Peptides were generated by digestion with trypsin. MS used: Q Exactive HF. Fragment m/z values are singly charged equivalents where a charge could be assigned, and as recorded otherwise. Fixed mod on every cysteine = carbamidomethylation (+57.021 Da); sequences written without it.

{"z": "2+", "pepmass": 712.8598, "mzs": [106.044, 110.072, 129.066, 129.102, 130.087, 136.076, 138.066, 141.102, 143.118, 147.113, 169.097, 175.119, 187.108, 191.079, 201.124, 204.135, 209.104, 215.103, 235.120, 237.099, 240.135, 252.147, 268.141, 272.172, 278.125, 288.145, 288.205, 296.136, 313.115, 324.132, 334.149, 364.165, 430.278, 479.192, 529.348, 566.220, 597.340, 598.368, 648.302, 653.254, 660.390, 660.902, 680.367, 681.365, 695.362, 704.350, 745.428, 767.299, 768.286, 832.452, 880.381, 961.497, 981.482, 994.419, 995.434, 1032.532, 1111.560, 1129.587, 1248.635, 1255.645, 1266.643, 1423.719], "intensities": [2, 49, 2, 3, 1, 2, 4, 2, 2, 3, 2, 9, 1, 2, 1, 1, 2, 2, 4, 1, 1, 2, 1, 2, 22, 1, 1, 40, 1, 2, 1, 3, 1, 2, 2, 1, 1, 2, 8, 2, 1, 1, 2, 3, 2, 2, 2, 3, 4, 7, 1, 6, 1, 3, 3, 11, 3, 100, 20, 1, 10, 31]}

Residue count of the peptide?
Its length is 14 residues.

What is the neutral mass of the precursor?
1423.705 Da, i.e. (m/z − 1.00728) × 2.

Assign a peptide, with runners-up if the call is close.
1. SAHPAESSEVLAAR: secure, 99%

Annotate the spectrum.
110.07 = H immonium, 141.10 = int(PA-CO), 169.10 = int(PA), 175.12 = y1, 209.10 = int(AH), 235.12 = int(HP), 268.14 = a3, 278.13 = b3-H2O, 296.14 = b3, 430.28 = y4, 529.35 = y5, 704.35 = prec-NH3²⁺, 745.43 = y7, 832.45 = y8, 961.50 = y9, 995.43 = b10, 1032.53 = y10, 1129.59 = y11, 1248.64 = y12-H2O, 1266.64 = y12

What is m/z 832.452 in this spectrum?
m/z 832.452 corresponds to y8, i.e. the last 8 residues (SSEVLAAR), charge 1+.

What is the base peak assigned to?
m/z 1129.587 represents y11, namely the last 11 residues (PAESSEVLAAR), charge 1+.

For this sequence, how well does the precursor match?
Compared with the calculated m/z (712.8601), the error amounts to -0.4 ppm.